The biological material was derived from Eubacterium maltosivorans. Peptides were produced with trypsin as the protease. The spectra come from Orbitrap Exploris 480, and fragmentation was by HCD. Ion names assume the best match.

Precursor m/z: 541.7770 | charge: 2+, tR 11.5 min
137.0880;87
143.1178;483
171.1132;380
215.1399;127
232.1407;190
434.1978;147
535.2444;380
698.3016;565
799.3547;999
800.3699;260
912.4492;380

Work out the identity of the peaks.
y7 = 799.3547, y6 = 698.3016, a2 = 143.1178, y8 = 912.4492, b2 = 171.1132, y5 = 535.2444, y2 = 232.1407, y4 = 434.1978, internal IT = 215.1399

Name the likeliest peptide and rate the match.
AVITYTSDGR
Probability correct: 99%

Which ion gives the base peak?
The ion observed at m/z 799.3547 is y7. It represents the last 7 residues (TYTSDGR), charge 1+.